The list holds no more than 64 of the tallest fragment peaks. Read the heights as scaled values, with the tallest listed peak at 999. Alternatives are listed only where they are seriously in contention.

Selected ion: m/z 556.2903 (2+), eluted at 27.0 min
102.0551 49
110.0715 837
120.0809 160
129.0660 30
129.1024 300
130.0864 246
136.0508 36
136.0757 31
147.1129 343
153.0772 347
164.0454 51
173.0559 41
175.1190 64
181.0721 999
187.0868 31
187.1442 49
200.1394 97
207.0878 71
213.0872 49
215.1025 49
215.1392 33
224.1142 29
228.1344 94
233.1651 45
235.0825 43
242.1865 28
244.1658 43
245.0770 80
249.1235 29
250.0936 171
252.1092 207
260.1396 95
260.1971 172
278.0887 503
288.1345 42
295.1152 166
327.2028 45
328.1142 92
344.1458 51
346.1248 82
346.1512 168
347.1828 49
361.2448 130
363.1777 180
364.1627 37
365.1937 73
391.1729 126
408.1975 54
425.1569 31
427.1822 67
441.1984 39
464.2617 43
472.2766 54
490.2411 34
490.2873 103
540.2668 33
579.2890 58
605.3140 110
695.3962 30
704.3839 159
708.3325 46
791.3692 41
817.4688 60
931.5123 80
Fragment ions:
y1 +K	147.11
y2 +L	260.20
y3 +T	361.24
y4 +E	490.29
y5 +D	605.31
y6 +V	704.38
y7 +I	817.47
y8 +N	931.51
b1 +(+43.01)-H	181.07
b2 +N	295.12
b3 +I	408.20
y1-18	129.10
y1-17	130.09
y2-18	242.19
y4-18	472.28
b2-17	278.09
b3-17	391.17
b4-17	490.24
a1	153.08
internal-TL-28	187.14
internal-NI-28	200.14
internal-VD	215.10
internal-TL	215.14
internal-NI	228.13
internal-DE	245.08
internal-NIV	327.20
internal-DET-18	328.11
internal-VDE	344.15
internal-DET	346.12
imm E	102.06
imm H	110.07
What it could be:
#1 (+43.01)-HNIVDETLK | 99%
Modified residues: carbamylation on the N-terminus | Share of listed intensity explained: 72% | Source protein: Motile sperm domain-containing protein 2 (MOSPD2, Q8NHP6) | Protein positions: 55-63 | Organism: Homo sapiens | Order taken from the database: none

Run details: Derived from Homo sapiens. Sample details: clinical group: histologically normal; time: adult; material: monocytes; extract: basic reversed-phase peptide fractionation; method: basic reversed-phase fractionation, LTQ Orbitrap Velos; fraction: 21. Proteins were proteolysed with trypsin. For these spectra the fragmentation method was HCD.